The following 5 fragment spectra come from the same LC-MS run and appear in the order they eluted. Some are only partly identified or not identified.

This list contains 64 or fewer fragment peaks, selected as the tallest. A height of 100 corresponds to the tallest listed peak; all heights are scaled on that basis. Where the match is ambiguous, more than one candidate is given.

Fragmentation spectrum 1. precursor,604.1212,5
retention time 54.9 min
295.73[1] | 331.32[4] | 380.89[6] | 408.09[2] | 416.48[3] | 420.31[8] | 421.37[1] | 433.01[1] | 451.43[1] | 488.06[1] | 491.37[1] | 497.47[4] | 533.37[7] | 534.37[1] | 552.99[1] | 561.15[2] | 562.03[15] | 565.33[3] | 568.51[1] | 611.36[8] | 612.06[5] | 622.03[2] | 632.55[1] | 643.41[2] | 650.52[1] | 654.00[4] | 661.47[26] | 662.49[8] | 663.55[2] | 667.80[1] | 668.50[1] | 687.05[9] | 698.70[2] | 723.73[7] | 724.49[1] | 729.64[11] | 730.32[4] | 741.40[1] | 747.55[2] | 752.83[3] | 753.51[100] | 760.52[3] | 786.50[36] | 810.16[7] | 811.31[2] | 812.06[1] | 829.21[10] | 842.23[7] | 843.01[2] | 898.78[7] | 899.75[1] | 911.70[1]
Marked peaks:
497.47  y5^2
562.03  y6^2
611.36  y7^2
687.05  y15^3
729.64  y16^3
753.51  y17^3
786.50  y18^3
829.21  y20^3
420.31  b1
533.37  b2
661.47  b4
760.52  b5
842.23  b14^2
898.78  b15^2
643.41  b4-H2O
421.37  b1 13C
534.37  b2 13C
662.49  b4 13C
Assignment: [iTRAQ8plex]-DLGAVAQVHAEN[Deamidated]GDIVEEEQK[iTRAQ8plex]R
Conf.: 0.95
Chemical formula: C114[13C]14H210N36[15N]2O45 | Calculated monoisotopic mass: 3015.5723 Da | Precursor mass error: -0.9 ppm | Intensity explained: 77% | Cleavages seen: 10 of 21

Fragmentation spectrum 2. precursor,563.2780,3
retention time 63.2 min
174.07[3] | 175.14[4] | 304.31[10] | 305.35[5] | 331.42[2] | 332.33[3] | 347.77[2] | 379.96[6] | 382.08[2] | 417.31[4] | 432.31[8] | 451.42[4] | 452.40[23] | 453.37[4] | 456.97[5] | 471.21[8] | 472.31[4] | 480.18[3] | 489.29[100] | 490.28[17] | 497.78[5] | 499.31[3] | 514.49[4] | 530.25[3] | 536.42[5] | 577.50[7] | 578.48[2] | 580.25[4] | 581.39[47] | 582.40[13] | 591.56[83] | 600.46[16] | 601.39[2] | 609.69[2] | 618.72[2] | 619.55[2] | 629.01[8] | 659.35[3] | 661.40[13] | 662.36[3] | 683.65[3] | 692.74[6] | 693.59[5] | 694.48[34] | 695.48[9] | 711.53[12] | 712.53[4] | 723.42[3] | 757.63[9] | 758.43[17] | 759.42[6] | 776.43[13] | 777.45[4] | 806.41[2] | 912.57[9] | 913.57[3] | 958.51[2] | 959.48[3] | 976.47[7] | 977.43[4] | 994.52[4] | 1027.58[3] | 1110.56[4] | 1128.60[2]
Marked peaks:
175.14  y1
304.31  y2
432.31  y3
489.29  y4
661.40  y6
331.42  y6^2
776.43  y7
994.52  y8
497.78  y8^2
452.40  b1
581.39  b2
694.48  b3
912.57  b4
1027.58  b5
514.49  b5^2
1128.60  b6
600.46  b7^2
629.01  b8^2
757.63  b10^2
758.43  y7-H2O
976.47  y8-H2O
591.56  b7-H2O^2
453.37  b1 13C
490.28  y4 13C
582.40  b2 13C
662.36  y6 13C
695.48  b3 13C
777.45  y7 13C
913.57  b4 13C
Assignment: [iTRAQ8plex]-FEIW[Dioxidation]DTAGQER
Conf.: 0.90
Chemical formula: C67[13C]7H110N19[15N]O25 | Calculated monoisotopic mass: 1686.8156 Da | Precursor mass error: -2.0 ppm | Intensity explained: 77% | Cleavages seen: 10 of 10

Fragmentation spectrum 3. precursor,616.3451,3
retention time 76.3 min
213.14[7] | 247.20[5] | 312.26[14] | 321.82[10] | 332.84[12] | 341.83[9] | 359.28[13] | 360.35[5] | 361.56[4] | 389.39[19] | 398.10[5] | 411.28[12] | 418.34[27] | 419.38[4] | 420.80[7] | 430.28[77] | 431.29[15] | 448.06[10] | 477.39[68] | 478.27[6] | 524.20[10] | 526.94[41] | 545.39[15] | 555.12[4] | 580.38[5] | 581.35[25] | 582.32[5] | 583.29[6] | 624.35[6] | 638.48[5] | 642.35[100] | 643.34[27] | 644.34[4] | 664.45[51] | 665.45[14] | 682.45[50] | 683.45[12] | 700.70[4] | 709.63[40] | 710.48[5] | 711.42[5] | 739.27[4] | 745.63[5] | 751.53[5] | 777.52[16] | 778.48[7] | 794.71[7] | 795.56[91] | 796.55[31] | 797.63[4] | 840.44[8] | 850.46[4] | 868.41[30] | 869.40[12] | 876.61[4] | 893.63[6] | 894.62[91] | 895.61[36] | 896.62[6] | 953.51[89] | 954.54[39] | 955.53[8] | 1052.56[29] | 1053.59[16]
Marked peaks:
359.28  y3
430.28  y4
545.39  y5
642.35  y6
321.82  y6^2
739.27  y7
840.44  y8
420.80  y8^2
953.51  y9
477.39  y9^2
1052.56  y10
526.94  y10^2
583.29  y11^2
418.34  b1
581.35  b2
682.45  b3
341.83  b3^2
795.56  b4
894.62  b5
448.06  b5^2
555.12  b7^2
709.63  b10^2
624.35  y6-H2O
664.45  b3-H2O
777.52  b4-H2O
876.61  b5-H2O
360.35  y3 13C
419.38  b1 13C
431.29  y4 13C
582.32  b2 13C
643.34  y6 13C
665.45  b3-H2O 13C
683.45  b3 13C
778.48  b4-H2O 13C
796.55  b4 13C
895.61  b5 13C
954.54  y9 13C
1053.59  y10 13C
Assignment: [iTRAQ8plex]-LYTLVLTD[Dehydrated]PDAPSR
Conf.: 0.65
Other candidates: [iTRAQ8plex]-LYTLVLT[Dehydrated]DPDAPSR - 0.25
Too few site-determining ions to place the modification firmly.

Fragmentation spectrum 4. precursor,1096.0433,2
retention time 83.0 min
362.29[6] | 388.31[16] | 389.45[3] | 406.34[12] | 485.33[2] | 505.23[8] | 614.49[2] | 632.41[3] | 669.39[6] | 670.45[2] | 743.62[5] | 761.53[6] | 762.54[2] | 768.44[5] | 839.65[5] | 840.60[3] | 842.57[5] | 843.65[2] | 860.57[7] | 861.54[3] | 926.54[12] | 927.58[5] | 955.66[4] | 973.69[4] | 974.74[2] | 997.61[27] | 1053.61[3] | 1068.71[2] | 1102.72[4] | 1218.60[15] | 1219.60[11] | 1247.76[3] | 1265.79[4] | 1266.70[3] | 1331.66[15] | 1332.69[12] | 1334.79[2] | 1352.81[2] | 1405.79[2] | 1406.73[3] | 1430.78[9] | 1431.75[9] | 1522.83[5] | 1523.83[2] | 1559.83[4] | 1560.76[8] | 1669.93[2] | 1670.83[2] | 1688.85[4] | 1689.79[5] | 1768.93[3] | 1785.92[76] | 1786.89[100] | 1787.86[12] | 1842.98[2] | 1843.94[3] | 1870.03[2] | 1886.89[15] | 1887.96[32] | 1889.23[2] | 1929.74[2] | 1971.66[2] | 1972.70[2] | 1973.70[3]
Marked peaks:
669.39  y4
768.44  y5
839.65  y6
926.54  y7
1218.60  y9
1331.66  y10
1430.78  y11
1559.83  y12
1688.85  y13
1785.92  y14
406.34  b1
632.41  b3
761.53  b4
860.57  b5
973.69  b6
1102.72  b7
1265.79  b8
1352.81  b9
1522.83  b11
1669.93  b12
1887.96  b13
505.23  y3-NH3
1768.93  y14-NH3
485.33  b2-H2O
614.49  b3-H2O
842.57  b5-H2O
955.66  b6-H2O
1247.76  b8-H2O
1334.79  b9-H2O
1405.79  b10-H2O
1406.73  b10-NH3
1870.03  b13-H2O
670.45  y4 13C
762.54  b4 13C
840.60  y6 13C
843.65  b5-H2O 13C
861.54  b5 13C
927.58  y7 13C
974.74  b6 13C
1219.60  y9 13C
1266.70  b8 13C
1332.69  y10 13C
1431.75  y11 13C
1523.83  b11 13C
1689.79  y13 13C
1786.89  y14 13C
Assignment: [iTRAQ8plex]-TPEEVIEYSAVFW[Dioxidation]ER
Conf.: 0.90
Chemical formula: C93[13C]7H147N22[15N]O32 | Calculated monoisotopic mass: 2190.0788 Da | Precursor mass error: -3.1 ppm | Intensity explained: 79% | Cleavages seen: 13 of 14

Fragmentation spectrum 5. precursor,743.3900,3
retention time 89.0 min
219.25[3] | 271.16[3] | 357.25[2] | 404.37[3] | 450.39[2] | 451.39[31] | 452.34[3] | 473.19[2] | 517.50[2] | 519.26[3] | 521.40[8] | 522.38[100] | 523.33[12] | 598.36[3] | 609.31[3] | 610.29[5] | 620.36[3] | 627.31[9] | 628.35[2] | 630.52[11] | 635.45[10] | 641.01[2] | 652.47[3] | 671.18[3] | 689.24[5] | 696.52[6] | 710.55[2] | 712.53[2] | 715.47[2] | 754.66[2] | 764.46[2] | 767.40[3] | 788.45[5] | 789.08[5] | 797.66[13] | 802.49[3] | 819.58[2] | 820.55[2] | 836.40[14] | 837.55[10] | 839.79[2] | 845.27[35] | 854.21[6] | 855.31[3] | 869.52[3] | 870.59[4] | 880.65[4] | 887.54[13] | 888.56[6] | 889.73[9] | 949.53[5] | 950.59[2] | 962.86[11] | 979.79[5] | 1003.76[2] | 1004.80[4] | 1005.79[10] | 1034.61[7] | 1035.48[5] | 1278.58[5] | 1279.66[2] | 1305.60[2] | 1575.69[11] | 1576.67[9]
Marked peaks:
451.39  y1
522.38  y2
635.45  y3
837.55  y5
979.79  y14^2
271.16  b3
627.31  b6
887.54  b8
1034.61  b9
1278.58  b11
696.52  b12^2
797.66  b14^2
889.73  b16^2
819.58  y5-H2O
609.31  b6-H2O
610.29  b6-NH3
869.52  b8-H2O
1575.69  b14-H2O
788.45  b14-H2O^2
845.27  b15-H2O^2
880.65  b16-H2O^2
452.34  y1 13C
523.33  y2 13C
628.35  b6 13C
888.56  b8 13C
1035.48  b9 13C
1279.66  b11 13C
1576.67  b14-H2O 13C
Assignment: QAAPC[Carbamidomethyl]VLFFDELDSIAK[iTRAQ8plex]
Conf.: 0.99
Chemical formula: C94[13C]7H158N23[15N]O30S | Calculated monoisotopic mass: 2227.1502 Da | Precursor mass error: -0.9 ppm | Intensity explained: 69% | Cleavages seen: 9 of 16

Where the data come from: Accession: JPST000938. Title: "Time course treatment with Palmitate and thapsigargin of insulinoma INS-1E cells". The specimen is from Rattus rattus. Recorded for this sample: material: INS-1E insulinoma cells; strain: INS-1E. Cleaved with trypsin. Fragmentation: CID; instrument: LTQ Orbitrap Velos. Low-resolution MS/MS; allow 0.5 m/z on fragment masses.